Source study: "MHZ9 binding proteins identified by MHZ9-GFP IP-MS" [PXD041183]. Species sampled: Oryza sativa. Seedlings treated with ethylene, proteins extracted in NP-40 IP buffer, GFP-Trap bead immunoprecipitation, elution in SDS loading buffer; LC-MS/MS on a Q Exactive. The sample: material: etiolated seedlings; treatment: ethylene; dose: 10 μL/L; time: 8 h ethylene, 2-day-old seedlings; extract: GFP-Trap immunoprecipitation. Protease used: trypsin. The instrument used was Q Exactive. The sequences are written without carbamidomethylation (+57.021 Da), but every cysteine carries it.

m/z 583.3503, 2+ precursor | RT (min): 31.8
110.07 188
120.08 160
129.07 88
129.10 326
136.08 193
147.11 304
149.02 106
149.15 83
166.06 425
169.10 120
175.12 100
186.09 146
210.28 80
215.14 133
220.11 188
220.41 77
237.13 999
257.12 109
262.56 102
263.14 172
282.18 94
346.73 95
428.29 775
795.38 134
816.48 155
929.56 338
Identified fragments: 110.07 is imm H | 129.10 is y1-H2O | 147.11 is y1 | 169.10 is int(PA) | 237.13 is b2 | 282.18 is int(PAI) | 428.29 is y4 | 816.48 is y8 | 929.56 is y9
Peptide: VHLSTTVPAIK (confidence 0.90)
Chemical formula: C53H92N14O15
Theoretical neutral mass: 1164.6867 Da
Error: -0.5 ppm
Matched intensity: 58%
Bond coverage: 4 of 10
Source protein: 60 kDa chaperonin alpha subunit (LOC_Os12g17910, Q2QU06)
Location: 455-465
Taxon: Oryza sativa
Measured neutral mass: 1164.686 Da
Order not fixed by the main ion series: V1-H2, S4-V7, P8-I10